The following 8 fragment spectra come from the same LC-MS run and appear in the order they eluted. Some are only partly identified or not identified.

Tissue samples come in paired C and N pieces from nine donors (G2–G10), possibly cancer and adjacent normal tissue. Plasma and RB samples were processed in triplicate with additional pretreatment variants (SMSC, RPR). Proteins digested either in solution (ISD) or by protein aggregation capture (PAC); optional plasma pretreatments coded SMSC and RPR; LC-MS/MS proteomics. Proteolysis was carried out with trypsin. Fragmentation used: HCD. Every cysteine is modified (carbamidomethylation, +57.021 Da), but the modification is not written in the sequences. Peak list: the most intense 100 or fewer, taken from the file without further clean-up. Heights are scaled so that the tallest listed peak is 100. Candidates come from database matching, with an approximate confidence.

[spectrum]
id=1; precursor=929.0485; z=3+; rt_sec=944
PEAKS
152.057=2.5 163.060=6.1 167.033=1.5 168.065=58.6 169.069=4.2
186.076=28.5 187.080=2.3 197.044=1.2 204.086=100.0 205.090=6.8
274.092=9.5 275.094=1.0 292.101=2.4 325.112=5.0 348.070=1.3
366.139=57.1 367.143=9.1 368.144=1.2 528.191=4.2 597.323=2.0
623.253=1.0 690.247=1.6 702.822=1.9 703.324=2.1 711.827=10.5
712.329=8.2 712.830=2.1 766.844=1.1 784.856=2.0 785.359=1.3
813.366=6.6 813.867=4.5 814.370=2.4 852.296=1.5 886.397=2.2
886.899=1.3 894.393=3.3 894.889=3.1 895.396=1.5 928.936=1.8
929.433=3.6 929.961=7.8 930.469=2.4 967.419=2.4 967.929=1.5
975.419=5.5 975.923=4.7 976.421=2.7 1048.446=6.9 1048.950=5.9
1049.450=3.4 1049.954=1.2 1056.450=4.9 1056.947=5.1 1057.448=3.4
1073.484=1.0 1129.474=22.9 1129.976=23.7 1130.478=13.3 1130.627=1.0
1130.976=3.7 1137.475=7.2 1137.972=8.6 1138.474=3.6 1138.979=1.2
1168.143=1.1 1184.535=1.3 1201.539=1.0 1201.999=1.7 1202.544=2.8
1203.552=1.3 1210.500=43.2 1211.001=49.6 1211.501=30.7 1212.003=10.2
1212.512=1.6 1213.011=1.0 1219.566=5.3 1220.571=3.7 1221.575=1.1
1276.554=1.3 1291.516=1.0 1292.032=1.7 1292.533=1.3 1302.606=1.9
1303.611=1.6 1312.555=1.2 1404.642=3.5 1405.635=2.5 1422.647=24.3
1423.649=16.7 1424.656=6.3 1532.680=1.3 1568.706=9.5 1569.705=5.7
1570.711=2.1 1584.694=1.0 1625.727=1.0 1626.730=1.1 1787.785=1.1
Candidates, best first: unknown

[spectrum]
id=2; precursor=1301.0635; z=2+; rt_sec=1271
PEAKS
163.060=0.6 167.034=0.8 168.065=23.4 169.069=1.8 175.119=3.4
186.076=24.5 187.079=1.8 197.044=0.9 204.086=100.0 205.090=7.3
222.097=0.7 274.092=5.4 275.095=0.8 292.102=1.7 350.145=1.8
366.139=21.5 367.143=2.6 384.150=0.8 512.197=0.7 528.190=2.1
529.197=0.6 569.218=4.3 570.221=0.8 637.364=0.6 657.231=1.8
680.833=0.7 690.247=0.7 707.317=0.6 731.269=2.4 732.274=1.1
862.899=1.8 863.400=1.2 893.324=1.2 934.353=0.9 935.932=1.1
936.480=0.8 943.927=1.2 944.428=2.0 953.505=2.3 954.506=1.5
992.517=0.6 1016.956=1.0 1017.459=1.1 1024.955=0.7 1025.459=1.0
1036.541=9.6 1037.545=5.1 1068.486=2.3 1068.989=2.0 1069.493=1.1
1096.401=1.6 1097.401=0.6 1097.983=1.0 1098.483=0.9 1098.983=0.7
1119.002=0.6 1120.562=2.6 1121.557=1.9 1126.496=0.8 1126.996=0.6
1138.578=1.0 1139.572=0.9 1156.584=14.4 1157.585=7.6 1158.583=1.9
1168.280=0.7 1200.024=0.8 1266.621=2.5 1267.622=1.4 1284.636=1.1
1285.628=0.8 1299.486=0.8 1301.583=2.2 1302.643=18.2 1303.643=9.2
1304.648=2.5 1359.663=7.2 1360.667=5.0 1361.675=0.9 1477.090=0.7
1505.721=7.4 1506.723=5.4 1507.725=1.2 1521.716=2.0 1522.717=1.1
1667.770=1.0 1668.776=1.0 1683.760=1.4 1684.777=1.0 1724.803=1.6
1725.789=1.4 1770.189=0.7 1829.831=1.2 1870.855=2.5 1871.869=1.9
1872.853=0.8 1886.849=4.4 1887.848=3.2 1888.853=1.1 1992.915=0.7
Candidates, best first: no confident match

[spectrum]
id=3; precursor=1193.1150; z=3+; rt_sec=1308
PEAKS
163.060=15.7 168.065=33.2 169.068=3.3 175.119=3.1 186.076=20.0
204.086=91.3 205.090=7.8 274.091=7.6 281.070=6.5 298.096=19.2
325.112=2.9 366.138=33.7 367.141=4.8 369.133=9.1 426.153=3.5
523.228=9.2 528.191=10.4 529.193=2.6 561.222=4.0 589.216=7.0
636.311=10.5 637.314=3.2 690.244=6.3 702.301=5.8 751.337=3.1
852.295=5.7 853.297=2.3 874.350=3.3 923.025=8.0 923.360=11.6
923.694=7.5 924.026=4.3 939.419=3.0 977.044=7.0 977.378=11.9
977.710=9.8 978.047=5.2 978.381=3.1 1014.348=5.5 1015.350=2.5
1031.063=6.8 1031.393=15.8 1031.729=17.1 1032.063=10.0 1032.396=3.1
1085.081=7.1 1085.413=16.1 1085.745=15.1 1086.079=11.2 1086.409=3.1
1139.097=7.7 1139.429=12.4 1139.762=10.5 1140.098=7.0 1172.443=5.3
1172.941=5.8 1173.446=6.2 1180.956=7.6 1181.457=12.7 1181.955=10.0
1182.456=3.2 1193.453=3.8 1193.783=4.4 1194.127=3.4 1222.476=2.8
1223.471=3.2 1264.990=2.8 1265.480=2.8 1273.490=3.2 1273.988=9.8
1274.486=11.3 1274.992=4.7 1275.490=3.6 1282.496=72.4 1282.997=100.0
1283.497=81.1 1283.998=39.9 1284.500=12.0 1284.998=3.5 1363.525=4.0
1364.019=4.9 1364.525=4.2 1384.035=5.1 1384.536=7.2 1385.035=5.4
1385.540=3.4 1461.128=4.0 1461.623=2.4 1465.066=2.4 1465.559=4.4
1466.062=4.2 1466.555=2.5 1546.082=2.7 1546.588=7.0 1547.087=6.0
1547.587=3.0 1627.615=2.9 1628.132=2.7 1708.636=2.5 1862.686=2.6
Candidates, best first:
1. CHAGYIGDNCNCSTDISTCR, glycosylated (about 1216 Da of glycan, composition uncertain) [fairly high]
Matched peaks:
* 168.065 = HexNAc-2H2O
* 169.068 = HexNAc-2H2O iso1
* 175.119 = y(1)+
* 186.076 = HexNAc-H2O
* 204.086 = HexNAc
* 205.090 = HexNAc iso1
* 298.096 = b(2)+
* 366.138 = HexHexNAc
* 367.141 = HexHexNAc iso1
* 369.133 = b(3)+
* 426.153 = b(4)+
* 523.228 = y(4)+
* 528.191 = Hex2HexNAc
* 529.193 = Hex2HexNAc iso1
* 561.222 = a(5)+
* 589.216 = b(5)+
* 636.311 = y(5)+
* 637.314 = y(5)+ iso1
* 702.301 = b(6)+
* 751.337 = y(6)+
* 874.350 = b(8)+
* 923.025 = Y2+++
* 923.360 = Y2+++ iso1
* 923.694 = Y2+++ iso2
* 924.026 = Y2+++ iso3
* 939.419 = y(8)+
* 977.044 = Y3+++
* 977.378 = Y3+++ iso1
* 977.710 = Y3+++ iso2
* 978.047 = Y3+++ iso3
* 1031.063 = Y4+++
* 1031.393 = Y4+++ iso1
* 1031.729 = Y4+++ iso2
* 1032.063 = Y4+++ iso3
* 1085.081 = Y5+++
* 1085.413 = Y5+++ iso1
* 1085.745 = Y5+++ iso2
* 1086.079 = Y5+++ iso3
* 1180.956 = Y0++
* 1181.457 = Y0++ iso1
* 1181.955 = Y0++ iso2
* 1182.456 = Y0++ iso3
* 1282.496 = Y1++
* 1282.997 = Y1++ iso1
* 1283.497 = Y1++ iso2
* 1283.998 = Y1++ iso3
* 1384.035 = Y2++
* 1384.536 = Y2++ iso1
* 1385.035 = Y2++ iso2
* 1385.540 = Y2++ iso3
* 1465.066 = Y3++
* 1465.559 = Y3++ iso1
* 1466.062 = Y3++ iso2
* 1466.555 = Y3++ iso3
* 1546.082 = Y4++
* 1546.588 = Y4++ iso1
* 1547.087 = Y4++ iso2
* 1547.587 = Y4++ iso3

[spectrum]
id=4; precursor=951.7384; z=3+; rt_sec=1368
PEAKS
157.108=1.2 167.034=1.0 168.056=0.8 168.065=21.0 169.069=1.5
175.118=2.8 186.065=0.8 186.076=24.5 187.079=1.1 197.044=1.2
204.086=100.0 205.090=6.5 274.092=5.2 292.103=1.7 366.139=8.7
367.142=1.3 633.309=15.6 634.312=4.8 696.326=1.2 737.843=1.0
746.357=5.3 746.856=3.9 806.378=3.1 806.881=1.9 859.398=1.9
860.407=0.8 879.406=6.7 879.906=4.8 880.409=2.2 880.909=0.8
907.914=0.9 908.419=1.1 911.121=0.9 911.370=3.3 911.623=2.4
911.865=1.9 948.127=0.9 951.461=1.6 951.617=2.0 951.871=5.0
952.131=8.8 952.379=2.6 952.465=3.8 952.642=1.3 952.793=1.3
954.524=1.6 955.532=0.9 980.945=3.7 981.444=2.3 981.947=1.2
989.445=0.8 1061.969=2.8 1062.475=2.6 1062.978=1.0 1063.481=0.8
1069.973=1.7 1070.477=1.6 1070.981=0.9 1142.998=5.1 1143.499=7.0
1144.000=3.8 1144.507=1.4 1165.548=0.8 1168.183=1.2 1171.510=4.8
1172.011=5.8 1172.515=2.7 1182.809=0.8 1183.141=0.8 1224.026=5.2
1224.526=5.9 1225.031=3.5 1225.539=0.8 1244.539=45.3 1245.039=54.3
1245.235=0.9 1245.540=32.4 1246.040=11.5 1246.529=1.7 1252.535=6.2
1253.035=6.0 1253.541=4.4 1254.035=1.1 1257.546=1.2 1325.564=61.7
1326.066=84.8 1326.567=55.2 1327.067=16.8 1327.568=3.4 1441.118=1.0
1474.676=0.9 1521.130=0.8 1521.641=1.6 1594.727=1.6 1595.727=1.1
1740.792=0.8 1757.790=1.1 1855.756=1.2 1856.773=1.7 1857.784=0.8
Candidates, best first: no confident match

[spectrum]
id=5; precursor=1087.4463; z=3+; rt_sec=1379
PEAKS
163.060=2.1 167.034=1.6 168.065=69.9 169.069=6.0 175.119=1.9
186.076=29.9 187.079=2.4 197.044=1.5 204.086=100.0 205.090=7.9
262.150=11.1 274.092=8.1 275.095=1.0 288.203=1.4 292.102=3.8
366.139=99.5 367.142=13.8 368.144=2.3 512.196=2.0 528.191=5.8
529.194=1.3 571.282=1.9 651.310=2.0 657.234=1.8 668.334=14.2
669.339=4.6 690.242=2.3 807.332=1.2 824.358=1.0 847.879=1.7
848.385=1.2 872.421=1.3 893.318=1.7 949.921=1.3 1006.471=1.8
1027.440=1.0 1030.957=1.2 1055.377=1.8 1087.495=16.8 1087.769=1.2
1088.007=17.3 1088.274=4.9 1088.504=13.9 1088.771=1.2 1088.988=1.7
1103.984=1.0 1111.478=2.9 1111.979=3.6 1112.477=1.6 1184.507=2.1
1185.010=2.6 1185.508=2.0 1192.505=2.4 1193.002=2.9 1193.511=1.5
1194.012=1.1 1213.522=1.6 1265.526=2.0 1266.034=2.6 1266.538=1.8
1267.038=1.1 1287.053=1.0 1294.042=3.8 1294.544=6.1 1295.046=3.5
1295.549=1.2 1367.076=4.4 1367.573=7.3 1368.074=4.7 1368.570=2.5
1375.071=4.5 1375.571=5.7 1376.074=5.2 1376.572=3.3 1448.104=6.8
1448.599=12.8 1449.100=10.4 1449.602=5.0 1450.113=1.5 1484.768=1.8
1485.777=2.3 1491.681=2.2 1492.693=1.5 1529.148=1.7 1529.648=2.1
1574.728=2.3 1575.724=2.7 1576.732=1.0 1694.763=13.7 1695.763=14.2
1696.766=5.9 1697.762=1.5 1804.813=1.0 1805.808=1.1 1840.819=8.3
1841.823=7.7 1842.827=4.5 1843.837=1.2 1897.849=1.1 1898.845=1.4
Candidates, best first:
1. FENQTGFPPPDSR plus an N-glycan near 1769 Da; its composition is open [fairly high]
Matched peaks:
* 168.065 = HexNAc-2H2O
* 169.069 = HexNAc-2H2O iso1
* 175.119 = y(1)+
* 186.076 = HexNAc-H2O
* 187.079 = HexNAc-H2O iso1
* 204.086 = HexNAc
* 205.090 = HexNAc iso1
* 262.150 = y(2)+
* 366.139 = HexHexNAc
* 367.142 = HexHexNAc iso1
* 368.144 = HexHexNAc iso2
* 512.196 = HexHexNAcFuc
* 528.191 = Hex2HexNAc
* 529.194 = Hex2HexNAc iso1
* 571.282 = y(5)+
* 651.310 = y(6)-NH3+
* 668.334 = y(6)+
* 669.339 = y(6)+ iso1
* 807.332 = b(7)-NH3+
* 847.879 = Y1++
* 848.385 = Y1++ iso1
* 872.421 = y(8)+
* 1111.478 = Y4++
* 1111.979 = Y4++ iso1
* 1112.477 = Y4++ iso2
* 1192.505 = Y5++
* 1193.002 = Y5++ iso1
* 1193.511 = Y5++ iso2
* 1194.012 = Y5++ iso3
* 1213.522 = b(11)-NH3+
* 1491.681 = Y0+
* 1492.693 = Y0+ iso1
* 1694.763 = Y1+
* 1695.763 = Y1+ iso1
* 1696.766 = Y1+ iso2
* 1697.762 = Y1+ iso3
* 1840.819 = Y1+Fuc+
* 1841.823 = Y1+Fuc+ iso1
* 1842.827 = Y1+Fuc+ iso2
* 1843.837 = Y1+Fuc+ iso3
* 1897.849 = Y2+
* 1898.845 = Y2+ iso1

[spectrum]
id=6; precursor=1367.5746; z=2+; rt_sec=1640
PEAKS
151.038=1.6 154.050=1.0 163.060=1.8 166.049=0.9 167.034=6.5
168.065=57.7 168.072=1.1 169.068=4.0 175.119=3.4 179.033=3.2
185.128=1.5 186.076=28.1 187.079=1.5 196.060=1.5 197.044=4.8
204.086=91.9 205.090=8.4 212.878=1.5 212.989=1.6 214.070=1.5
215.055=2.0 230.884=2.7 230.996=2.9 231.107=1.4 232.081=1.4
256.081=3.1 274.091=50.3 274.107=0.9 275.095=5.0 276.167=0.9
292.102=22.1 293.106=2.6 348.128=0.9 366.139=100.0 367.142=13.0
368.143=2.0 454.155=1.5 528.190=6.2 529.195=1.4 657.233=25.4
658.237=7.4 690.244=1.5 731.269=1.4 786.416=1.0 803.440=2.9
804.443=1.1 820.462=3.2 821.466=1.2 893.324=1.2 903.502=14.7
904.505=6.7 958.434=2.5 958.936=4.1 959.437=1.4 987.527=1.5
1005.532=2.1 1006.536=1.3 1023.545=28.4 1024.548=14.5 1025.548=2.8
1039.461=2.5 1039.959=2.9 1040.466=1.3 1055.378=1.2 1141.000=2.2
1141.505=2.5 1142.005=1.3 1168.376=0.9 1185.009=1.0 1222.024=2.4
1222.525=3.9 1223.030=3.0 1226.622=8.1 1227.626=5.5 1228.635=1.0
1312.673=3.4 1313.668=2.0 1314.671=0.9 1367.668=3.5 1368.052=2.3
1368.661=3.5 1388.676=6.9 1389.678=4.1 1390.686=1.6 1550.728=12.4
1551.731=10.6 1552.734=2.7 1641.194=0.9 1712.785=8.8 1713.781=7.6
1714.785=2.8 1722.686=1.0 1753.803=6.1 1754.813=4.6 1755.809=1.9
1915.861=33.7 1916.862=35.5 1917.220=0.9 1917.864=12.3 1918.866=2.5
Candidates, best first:
1. ALVN[Glycan:HexNAc4Hex5NeuAc1]FTR [fairly high]
Molecular formula: C110H180N16O63
Explained intensity: 71%
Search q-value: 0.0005
Matched peaks:
* 168.065 = HexNAc-2H2O
* 169.068 = HexNAc-2H2O iso1
* 175.119 = y(1)+
* 185.128 = b(2)+
* 186.076 = HexNAc-H2O
* 187.079 = HexNAc-H2O iso1
* 204.086 = HexNAc
* 205.090 = HexNAc iso1
* 274.091 = NeuAc-H2O
* 275.095 = NeuAc-H2O iso1
* 292.102 = NeuAc
* 293.106 = NeuAc iso1
* 366.139 = HexHexNAc
* 367.142 = HexHexNAc iso1
* 368.143 = HexHexNAc iso2
* 528.190 = Hex2HexNAc
* 529.195 = Hex2HexNAc iso1
* 657.233 = HexHexNAcNeuAc
* 658.237 = HexHexNAcNeuAc iso1
* 820.462 = Y0+
* 821.466 = Y0+ iso1
* 1023.545 = Y1+
* 1024.548 = Y1+ iso1
* 1025.548 = Y1+ iso2
* 1226.622 = Y2+
* 1227.626 = Y2+ iso1
* 1228.635 = Y2+ iso2
* 1388.676 = Y3+
* 1389.678 = Y3+ iso1
* 1390.686 = Y3+ iso2
* 1550.728 = Y4+
* 1551.731 = Y4+ iso1
* 1552.734 = Y4+ iso2
* 1712.785 = Y5+
* 1713.781 = Y5+ iso1
* 1714.785 = Y5+ iso2

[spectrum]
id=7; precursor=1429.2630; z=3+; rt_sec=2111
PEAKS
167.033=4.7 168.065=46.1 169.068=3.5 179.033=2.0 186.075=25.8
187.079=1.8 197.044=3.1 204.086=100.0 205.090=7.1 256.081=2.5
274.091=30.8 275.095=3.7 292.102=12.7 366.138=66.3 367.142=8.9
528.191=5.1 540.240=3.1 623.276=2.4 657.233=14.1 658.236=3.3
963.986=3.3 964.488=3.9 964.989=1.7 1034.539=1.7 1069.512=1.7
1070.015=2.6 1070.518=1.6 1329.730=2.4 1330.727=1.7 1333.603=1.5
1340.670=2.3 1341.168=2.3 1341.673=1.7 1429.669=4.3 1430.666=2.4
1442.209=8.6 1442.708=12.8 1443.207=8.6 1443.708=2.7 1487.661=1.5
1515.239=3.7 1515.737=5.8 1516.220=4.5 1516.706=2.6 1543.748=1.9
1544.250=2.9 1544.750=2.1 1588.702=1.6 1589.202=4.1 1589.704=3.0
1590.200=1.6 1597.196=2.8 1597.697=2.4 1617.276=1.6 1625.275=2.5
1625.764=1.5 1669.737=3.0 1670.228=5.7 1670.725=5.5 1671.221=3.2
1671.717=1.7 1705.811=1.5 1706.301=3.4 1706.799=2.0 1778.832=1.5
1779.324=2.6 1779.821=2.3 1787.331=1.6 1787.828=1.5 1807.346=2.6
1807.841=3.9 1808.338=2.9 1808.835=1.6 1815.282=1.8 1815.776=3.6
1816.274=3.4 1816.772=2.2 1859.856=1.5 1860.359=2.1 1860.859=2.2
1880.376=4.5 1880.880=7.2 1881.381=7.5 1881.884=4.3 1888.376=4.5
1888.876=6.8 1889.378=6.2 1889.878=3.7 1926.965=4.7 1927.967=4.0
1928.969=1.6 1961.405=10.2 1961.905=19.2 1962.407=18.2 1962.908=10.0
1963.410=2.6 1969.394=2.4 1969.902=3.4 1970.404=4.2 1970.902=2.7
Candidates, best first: unknown

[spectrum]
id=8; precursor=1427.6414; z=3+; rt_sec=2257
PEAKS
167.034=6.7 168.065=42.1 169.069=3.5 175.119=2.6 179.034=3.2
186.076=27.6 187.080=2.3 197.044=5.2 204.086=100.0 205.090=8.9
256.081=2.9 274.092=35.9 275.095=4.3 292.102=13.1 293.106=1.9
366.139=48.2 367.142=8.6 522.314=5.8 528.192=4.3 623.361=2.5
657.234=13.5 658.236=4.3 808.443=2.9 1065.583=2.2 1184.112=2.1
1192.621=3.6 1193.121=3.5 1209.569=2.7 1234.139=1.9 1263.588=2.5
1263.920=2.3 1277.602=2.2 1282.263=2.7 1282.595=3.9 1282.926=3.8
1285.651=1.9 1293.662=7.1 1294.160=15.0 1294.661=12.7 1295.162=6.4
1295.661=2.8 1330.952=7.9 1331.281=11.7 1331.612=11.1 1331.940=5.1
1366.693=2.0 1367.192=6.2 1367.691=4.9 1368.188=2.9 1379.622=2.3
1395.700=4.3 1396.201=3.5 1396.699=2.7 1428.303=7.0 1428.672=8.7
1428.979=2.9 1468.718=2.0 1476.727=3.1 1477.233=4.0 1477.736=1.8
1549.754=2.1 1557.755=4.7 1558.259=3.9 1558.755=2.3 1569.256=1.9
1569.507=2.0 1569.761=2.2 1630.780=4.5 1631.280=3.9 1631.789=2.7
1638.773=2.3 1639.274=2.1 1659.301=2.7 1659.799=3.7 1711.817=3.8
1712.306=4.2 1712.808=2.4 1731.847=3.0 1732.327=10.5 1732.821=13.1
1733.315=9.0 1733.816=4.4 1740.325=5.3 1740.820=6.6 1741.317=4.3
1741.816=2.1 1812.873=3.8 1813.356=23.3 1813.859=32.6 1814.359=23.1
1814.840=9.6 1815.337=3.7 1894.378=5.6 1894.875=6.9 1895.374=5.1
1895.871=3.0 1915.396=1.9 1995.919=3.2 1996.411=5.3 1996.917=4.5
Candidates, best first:
1. LGLSFNSISAVDN[Glycan:HexNAc4Hex4Fuc1NeuAc1]GSLANTPHLR [fairly high]
Molecular formula: C176H286N36O86
Explained intensity: 51%
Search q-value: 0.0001
Matched peaks:
* 168.065 = HexNAc-2H2O
* 169.069 = HexNAc-2H2O iso1
* 175.119 = y(1)+
* 186.076 = HexNAc-H2O
* 187.080 = HexNAc-H2O iso1
* 204.086 = HexNAc
* 205.090 = HexNAc iso1
* 274.092 = NeuAc-H2O
* 275.095 = NeuAc-H2O iso1
* 292.102 = NeuAc
* 293.106 = NeuAc iso1
* 366.139 = HexHexNAc
* 367.142 = HexHexNAc iso1
* 522.314 = y(4)+
* 528.192 = Hex2HexNAc
* 623.361 = y(5)+
* 657.234 = HexHexNAcNeuAc
* 658.236 = HexHexNAcNeuAc iso1
* 808.443 = y(7)+
* 1065.583 = y(10)+
* 1293.662 = Y1++
* 1294.160 = Y1++ iso1
* 1294.661 = Y1++ iso2
* 1295.162 = Y1++ iso3
* 1366.693 = Y1+Fuc++
* 1367.192 = Y1+Fuc++ iso1
* 1367.691 = Y1+Fuc++ iso2
* 1368.188 = Y1+Fuc++ iso3